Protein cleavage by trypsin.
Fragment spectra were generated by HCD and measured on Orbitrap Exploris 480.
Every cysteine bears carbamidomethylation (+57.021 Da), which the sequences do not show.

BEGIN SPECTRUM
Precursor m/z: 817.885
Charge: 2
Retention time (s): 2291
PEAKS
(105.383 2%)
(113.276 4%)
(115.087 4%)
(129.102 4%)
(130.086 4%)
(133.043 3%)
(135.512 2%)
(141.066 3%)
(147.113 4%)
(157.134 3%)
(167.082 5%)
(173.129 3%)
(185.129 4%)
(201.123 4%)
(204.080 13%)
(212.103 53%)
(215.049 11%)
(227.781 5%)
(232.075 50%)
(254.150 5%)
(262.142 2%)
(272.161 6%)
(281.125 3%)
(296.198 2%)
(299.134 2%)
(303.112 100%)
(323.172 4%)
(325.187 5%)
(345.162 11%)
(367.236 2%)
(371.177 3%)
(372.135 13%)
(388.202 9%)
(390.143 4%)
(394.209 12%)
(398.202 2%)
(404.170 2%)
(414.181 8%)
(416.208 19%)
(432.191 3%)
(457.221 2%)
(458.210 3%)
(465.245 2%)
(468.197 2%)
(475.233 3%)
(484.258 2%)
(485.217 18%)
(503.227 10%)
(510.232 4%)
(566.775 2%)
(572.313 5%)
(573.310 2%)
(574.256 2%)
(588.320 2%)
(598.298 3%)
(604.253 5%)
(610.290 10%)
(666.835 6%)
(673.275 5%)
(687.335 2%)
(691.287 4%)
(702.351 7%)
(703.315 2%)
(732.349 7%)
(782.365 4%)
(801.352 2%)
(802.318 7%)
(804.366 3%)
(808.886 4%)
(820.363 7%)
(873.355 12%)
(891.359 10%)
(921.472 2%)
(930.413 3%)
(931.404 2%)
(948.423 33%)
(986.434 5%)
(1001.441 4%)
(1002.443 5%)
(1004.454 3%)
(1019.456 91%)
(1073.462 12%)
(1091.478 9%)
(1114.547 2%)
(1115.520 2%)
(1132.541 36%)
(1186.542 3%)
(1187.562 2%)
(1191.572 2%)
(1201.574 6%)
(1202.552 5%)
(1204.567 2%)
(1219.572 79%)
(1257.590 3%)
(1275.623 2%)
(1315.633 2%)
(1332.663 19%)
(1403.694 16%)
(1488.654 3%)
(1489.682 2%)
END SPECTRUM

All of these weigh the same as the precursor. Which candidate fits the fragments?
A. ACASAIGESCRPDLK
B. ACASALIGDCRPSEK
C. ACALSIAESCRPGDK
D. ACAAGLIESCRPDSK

Candidate C: ACALSIAESCRPGDK. Tally of matched b and y ions: 11 for A, 12 for B, 19 for C and 9 for D.

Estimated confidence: very strong, 99%
Peak identities: 147.113: y1 | 262.142: y2 | 416.208: y4 | 572.313: y5 | 732.349: y6 | 948.423: y8 | 1019.456: y9 | 510.232: y9++ | 1132.541: y10 | 566.775: y10++ | 1332.663: y12 | 666.835: y12++ | 1403.694: y13 | 702.351: y13++ | 782.365: y14++ | 232.075: b2 | 303.112: b3 | 503.227: b5 | 1488.654: b14 | 129.102: y1-H2O | 130.086: y1-NH3 | 398.202: y4-H2O | 930.413: y8-H2O | 931.404: y8-NH3 | 1001.441: y9-H2O | 1002.443: y9-NH3 | 1115.520: y10-NH3 | 1201.574: y11-H2O | 1315.633: y12-NH3 | 485.217: b5-H2O | 598.298: b6-H2O | 204.080: a2 | 475.233: a5 | 808.886: p-H2O++ | 157.134: int. AL-CO | 173.129: int. LS-CO | 185.129: int. AL | 201.123: int. LS | 254.150: int. ALS-H2O | 272.161: int. ALS | 404.170: int. SCR | 432.191: int. CALS | 133.043: imm. C(cam)